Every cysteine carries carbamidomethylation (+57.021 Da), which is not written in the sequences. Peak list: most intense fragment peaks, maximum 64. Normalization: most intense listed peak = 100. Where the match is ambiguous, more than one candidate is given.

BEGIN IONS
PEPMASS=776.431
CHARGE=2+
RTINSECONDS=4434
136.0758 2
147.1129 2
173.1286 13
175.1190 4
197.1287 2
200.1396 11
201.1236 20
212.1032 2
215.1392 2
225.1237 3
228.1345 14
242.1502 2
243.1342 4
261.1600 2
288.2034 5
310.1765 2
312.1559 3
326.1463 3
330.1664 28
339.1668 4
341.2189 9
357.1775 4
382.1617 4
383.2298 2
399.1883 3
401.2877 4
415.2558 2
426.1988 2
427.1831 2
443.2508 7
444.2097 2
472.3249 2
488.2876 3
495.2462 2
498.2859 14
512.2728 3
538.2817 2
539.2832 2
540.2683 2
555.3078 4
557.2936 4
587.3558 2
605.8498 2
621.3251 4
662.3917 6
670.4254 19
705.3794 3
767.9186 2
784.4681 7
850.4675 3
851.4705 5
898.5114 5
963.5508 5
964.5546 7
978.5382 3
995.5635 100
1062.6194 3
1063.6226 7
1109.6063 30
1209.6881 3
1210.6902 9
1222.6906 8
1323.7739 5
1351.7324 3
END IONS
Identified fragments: a2+ at 173.1286 | y1+ at 175.1190 | b2+ at 201.1236 | internal NP at 212.1032 | internal LE-CO at 215.1392 | internal LE-H2O at 225.1237 | internal LE at 243.1342 | y2+ at 288.2034 | b3-H2O+ at 312.1559 | internal NPN at 326.1463 | b3+ at 330.1664 | internal ELN-H2O at 339.1668 | internal ELN at 357.1775 | internal PTAI at 383.2298 | y3+ at 401.2877 | a4+ at 415.2558 | b4+ at 443.2508 | y4+ at 472.3249 | y9++ at 498.2859 | b5-H2O+ at 539.2832 | b5-NH3+ at 540.2683 | y10++ at 555.3078 | b5+ at 557.2936 | y6+ at 670.4254 | precursor-NH3++ at 767.9186 | y7+ at 784.4681 | y8+ at 898.5114 | y9-NH3+ at 978.5382 | y9+ at 995.5635 | y10+ at 1109.6063 | y11+ at 1222.6906 | y12+ at 1351.7324
Putative IDs:
1. SLELNPNNPTAILR - secure
Elemental formula: C67H114N20O22; Calculated mass: 1550.8417 Da; Cleavages seen: 11 of 13; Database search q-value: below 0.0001; Protein match: Protein SGT1 homolog (Sugt1, A0A8C2MWC2); Residues: 71-84; Order taken from the database: S1-L2, P9-T10
Another precursor seems to contribute: NILFVITKPDVYK (2+, m/z 775.45): y1+ at 147.1129 | b2+ at 228.1345 | y2+ at 310.1765 | b3+ at 341.2189 | b4+ at 488.2876 | b5+ at 587.3558 | y5+ at 621.3251 | y7+ at 850.4675 | y8+ at 963.5508 | y9+ at 1062.6194 | y10+ at 1209.6881

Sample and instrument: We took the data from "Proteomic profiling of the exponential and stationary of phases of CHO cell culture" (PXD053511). Source organism: Cricetulus griseus. Sample details: strain: CHO-K1GS (non-antibody producing); material: cell pellet; medium: CD FortiCHO with 4 mM L-glutamine; treatment: cycloheximide before harvest; dose: 100 µg/ml for 5 min; time: 96 h (exponential phase). Digestion enzyme: trypsin. Measured on Orbitrap Eclipse (HCD).